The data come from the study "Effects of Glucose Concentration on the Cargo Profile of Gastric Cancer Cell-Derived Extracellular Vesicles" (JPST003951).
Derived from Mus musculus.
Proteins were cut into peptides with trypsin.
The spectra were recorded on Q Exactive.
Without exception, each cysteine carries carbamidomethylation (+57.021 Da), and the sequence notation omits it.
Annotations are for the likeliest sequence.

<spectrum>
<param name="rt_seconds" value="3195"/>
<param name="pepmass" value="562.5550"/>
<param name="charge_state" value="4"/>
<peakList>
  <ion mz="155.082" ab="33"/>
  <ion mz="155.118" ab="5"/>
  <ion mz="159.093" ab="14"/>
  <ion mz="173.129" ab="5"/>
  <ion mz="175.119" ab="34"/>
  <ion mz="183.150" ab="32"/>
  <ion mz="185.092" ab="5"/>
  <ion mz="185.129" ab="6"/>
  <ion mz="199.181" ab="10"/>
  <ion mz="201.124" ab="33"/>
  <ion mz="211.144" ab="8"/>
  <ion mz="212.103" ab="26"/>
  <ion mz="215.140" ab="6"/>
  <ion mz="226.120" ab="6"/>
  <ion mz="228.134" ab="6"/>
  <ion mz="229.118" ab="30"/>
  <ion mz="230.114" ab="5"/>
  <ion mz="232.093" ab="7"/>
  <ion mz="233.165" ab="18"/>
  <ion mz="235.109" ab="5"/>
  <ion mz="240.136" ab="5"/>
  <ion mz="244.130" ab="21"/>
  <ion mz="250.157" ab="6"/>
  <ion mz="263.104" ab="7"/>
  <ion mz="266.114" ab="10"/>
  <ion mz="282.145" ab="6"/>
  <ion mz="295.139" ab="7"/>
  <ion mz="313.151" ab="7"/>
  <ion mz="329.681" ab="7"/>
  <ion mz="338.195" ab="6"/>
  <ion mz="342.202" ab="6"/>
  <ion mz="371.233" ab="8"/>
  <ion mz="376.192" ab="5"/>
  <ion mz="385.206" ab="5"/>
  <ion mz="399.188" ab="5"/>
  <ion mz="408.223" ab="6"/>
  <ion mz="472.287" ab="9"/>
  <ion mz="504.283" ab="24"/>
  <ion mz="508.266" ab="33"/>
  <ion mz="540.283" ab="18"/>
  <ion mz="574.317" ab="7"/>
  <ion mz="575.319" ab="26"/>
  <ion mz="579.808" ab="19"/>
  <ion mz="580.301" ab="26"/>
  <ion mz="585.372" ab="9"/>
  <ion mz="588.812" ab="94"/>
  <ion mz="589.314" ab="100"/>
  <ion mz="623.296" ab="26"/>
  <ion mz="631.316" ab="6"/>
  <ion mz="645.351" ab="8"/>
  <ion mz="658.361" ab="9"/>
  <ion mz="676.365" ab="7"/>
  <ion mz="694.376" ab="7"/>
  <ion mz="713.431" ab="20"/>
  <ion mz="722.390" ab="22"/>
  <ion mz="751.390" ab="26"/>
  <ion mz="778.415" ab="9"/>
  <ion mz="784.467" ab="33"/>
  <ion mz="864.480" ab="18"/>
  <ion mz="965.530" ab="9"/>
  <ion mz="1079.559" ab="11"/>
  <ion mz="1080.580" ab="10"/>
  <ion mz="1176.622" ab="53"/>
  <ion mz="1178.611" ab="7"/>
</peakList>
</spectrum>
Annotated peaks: 175.119 -> y1, 508.266 -> y3, 623.296 -> y4, 751.390 -> y5, 376.192 -> y5 2+, 864.480 -> y6, 965.530 -> y7, 1079.559 -> y8, 540.283 -> y8 2+, 1176.622 -> y9, 588.812 -> y9 2+, 645.351 -> y10 2+, 722.390 -> y12 2+, 244.130 -> b2, 504.283 -> b4, 575.319 -> b5, 676.365 -> b6, 579.808 -> y9-H2O 2+, 580.301 -> y9-NH3 2+, 226.120 -> b2-H2O, 658.361 -> b6-H2O, 329.681 -> b6-H2O 2+, 155.082 -> internal-GP, 183.150 -> internal-PL-CO, 185.129 -> internal-IA, 211.144 -> internal-PL, 212.103 -> internal-PN, 215.140 -> internal-TL, 230.114 -> internal-TQ, 235.109 -> internal-DF-CO, 263.104 -> internal-DF, 295.139 -> internal-PNT-H2O, 313.151 -> internal-PNT, 159.093 -> imm. W, 589.314 -> y9 2+ isotope
First choice: KDFIATQGPLPNTLKDFWR
How sure: 0.99
Calculated mass: 2246.1848 Da
Precursor error: +2.7 ppm
Backbone bonds with an ion: 14 of 18
Source protein: Receptor-type tyrosine-protein phosphatase eta (Ptprj, Q64455)
Protein positions: 1008-1026
Residues the ladder does not order: K1-D2, F3-I4, G8-P9, F17-W18
Probable co-eluting peptide: DLLAQLPSLR [z=2] - 229.118 -> b2, 342.202 -> b3, 472.287 -> y4, 585.372 -> y5, 713.431 -> y6, 784.467 -> y7